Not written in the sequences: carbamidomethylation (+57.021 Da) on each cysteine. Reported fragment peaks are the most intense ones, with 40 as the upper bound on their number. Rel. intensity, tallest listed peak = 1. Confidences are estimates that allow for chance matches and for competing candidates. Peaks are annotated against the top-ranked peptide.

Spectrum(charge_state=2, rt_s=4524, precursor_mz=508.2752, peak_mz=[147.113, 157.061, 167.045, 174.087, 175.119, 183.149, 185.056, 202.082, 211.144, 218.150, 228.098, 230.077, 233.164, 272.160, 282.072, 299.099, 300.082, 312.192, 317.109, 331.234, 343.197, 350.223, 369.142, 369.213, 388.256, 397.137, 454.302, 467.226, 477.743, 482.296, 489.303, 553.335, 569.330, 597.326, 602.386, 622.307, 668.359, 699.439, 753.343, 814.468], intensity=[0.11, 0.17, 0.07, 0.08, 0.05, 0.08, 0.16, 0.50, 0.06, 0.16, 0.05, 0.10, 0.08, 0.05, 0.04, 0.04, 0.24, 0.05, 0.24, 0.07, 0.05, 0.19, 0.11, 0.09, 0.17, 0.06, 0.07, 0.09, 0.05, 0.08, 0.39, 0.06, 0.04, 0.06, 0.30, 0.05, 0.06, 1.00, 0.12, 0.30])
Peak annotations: 147.113 -> y1+ +K; 218.150 -> y2+ +A; 331.234 -> y3+ +L; 388.256 -> y4+ +G; 489.303 -> y5+ +T; 602.386 -> y6+ +L; 699.439 -> y7+ +P; 350.223 -> y7++; 814.468 -> y8+ +D; 202.082 -> b2+ +SN; 317.109 -> b3+ +D; 185.056 -> b2-NH3+; 299.099 -> b3-H2O+; 300.082 -> b3-NH3+; 397.137 -> b4-NH3+; 174.087 -> a2+; 183.149 -> int(PL-CO); 211.144 -> int(PL); 230.077 -> int(ND); 272.160 -> int(LTG); 312.192 -> int(PLT); 343.197 -> int(TGLA); 369.213 -> int(PLTG); 482.296 -> int(PLTGL); 553.335 -> int(PLTGLA)
Leading candidate: SNDPLTGLAK
P(correct): 99%
Modified residues: none; Elemental formula: C43H74N12O16; Calculated monoisotopic mass: 1014.5346 Da; Intensity explained: 81%; Protein: D-arabinose 5-phosphate isomerase (B9G79_14465, A0A1Z3NB16); Protein's organism: Bdellovibrio bacteriovorus

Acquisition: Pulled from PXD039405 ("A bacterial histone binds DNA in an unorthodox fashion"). Experimental condition: organism: Bdellovibrio bacteriovorus; material: cells; extract: whole cell extract; method: Q Exactive, HCD, 120 min gradient. Protein cleavage by trypsin. Peptides were fragmented with HCD.